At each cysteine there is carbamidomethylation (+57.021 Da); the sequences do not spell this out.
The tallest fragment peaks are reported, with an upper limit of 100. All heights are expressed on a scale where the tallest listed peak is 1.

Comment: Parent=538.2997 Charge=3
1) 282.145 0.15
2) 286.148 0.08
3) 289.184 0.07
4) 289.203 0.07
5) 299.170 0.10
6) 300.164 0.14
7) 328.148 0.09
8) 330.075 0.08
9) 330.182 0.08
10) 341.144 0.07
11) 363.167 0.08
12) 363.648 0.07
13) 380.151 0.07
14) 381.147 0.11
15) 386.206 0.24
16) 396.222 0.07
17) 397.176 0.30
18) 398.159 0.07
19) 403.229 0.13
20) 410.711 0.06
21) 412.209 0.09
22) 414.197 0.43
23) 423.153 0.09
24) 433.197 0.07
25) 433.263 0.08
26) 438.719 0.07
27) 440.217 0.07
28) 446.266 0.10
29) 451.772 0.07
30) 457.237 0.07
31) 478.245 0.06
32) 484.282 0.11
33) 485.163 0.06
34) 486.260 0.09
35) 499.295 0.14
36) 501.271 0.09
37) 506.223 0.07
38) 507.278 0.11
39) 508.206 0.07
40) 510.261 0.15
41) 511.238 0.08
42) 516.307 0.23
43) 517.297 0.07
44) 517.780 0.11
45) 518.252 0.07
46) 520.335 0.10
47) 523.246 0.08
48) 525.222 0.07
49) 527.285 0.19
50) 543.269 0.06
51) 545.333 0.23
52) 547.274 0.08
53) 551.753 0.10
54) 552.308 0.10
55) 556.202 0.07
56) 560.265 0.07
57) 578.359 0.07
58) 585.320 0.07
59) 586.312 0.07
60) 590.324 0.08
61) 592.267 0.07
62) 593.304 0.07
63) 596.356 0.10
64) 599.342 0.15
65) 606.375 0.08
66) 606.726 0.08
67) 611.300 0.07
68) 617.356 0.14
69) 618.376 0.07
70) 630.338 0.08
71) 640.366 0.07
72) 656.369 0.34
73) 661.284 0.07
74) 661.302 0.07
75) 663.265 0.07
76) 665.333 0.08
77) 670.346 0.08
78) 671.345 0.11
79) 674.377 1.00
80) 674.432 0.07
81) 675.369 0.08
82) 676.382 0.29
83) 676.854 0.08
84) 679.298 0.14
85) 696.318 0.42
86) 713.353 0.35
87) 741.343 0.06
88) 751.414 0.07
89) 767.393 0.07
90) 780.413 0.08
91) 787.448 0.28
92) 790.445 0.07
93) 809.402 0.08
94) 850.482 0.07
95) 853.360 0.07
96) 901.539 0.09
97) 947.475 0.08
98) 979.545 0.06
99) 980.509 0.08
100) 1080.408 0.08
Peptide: K(carb)QNLGELIGTLNAAK (prob. 90%)
Elemental formula: C69H121N21O23; Calculated monoisotopic mass: 1611.8944 Da; Bond coverage: 9 of 14; Neutral mass: 1611.877 Da
Peaks accounted for:
* 289.184 = y3
* 299.170 = LNA internal
* 300.164 = b2
* 386.206 = y4-NH3
* 397.176 = b3-NH3
* 403.229 = y4
* 414.197 = NLGE internal
* 499.295 = a4
* 510.261 = b4-NH3
* 516.307 = y5
* 527.285 = b4
* 599.342 = y6-H2O
* 617.356 = y6
* 656.369 = y7-H2O
* 674.377 = y7
* 696.318 = b6-NH3
* 713.353 = b6
* 787.448 = y8
* 809.402 = b7-NH3

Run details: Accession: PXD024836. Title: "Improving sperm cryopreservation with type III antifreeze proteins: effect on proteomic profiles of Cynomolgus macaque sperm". Sample details: organism: Macaca fascicularis; material: sperm. The protease used was trypsin. Instrument used: timsTOF Pro.